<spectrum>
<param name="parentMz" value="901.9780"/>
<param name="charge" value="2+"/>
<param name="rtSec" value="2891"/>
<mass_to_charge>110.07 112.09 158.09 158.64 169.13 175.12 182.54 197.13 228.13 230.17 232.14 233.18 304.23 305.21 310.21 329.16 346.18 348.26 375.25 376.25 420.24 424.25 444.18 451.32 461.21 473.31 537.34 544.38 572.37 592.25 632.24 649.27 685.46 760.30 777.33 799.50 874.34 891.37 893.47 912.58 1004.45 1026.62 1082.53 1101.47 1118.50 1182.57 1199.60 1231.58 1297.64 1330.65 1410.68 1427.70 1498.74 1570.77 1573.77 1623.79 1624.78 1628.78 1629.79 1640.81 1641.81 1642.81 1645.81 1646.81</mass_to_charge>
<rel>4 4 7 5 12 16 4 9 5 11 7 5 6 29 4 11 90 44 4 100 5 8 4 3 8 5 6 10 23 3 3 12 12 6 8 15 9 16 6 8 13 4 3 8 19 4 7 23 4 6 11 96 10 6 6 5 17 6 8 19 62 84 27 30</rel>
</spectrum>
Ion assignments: Imm-R-NH3 = 112.09, y1-NH3 = 158.09, internal-PV-CO = 169.13, y1 = 175.12, internal-PV = 197.13, internal-LN = 228.13, y2 = 232.14, cleaved tag = 305.21, internal-PVL = 310.21, y3-NH3 = 329.16, y3 = 346.18, a1 = 348.26, b1 = 376.25, internal-PVLN = 424.25, y4-NH3 = 444.18, y4 = 461.21, b2 = 473.31, internal-PVLNL = 537.34, a3 = 544.38, b3 = 572.37, y5 = 592.25, y6-NH3 = 632.24, y6 = 649.27, b4 = 685.46, y7-NH3 = 760.30, y7 = 777.33, b5 = 799.50, y8-NH3 = 874.34, y8 = 891.37, prec-NH3++ = 893.47, b6 = 912.58, y9 = 1004.45, b7 = 1026.62, y10-NH3 = 1101.47, y10 = 1118.50, y11 = 1231.58, y12 = 1330.65, y13-NH3 = 1410.68, y13 = 1427.70
Match: [+304.2071]-APVLNLNQGMDNGR, 99%
Calculated mass: 1801.9430 Da; Precursor error: -0.8 ppm; Bond coverage: 13 of 13; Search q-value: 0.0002; Organism: Homo sapiens

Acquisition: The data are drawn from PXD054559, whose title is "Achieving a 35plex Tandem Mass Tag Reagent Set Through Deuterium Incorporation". The sample material stems from Homo sapiens. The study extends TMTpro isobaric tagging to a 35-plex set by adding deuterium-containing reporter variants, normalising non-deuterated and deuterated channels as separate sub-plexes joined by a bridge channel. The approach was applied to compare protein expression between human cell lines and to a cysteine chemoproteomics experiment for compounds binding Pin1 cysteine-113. The sample: material: cells. The digesting enzyme was trypsin. Ions fragmented via HCD.